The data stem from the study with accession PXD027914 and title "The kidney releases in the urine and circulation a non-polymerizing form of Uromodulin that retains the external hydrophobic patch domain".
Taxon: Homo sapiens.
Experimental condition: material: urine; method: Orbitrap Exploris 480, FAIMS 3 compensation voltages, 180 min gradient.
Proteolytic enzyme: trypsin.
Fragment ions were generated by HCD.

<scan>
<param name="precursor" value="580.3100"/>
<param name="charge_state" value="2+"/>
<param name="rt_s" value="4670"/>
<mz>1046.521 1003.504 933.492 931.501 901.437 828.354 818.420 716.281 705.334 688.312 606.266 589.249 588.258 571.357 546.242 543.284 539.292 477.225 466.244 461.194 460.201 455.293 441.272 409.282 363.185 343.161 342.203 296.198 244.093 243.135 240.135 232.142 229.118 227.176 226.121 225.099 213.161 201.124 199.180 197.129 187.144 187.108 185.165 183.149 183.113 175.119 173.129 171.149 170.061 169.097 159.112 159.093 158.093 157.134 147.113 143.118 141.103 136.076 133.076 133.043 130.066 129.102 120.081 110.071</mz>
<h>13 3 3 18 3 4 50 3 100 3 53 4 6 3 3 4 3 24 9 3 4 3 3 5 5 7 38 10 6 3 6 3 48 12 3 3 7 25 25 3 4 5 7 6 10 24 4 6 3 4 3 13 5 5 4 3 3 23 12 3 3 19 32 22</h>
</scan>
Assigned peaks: 158.093: y1-NH3 | 175.119: y1 | 185.165: internal LV-CO | 199.180: internal LL-CO | 201.124: a2 | 213.161: internal LV | 227.176: internal LL | 229.118: b2 | 232.142: y2 | 244.093: internal EN | 342.203: b3 | 343.161: internal VEN | 363.185: y3 | 441.272: internal DLLV | 460.201: y4-NH3 | 477.225: y4 | 588.258: y5-H2O | 606.266: y5 | 688.312: y6-NH3 | 705.334: y6 | 818.420: y7 | 931.501: y8 | 1046.521: y9
Candidates, best first:
1. LDLLVENMGR, probability 0.95
Formula: C49H86N14O16S; Precursor error: -1.1 ppm; Share of listed intensity explained: 65%; Order taken from the database: none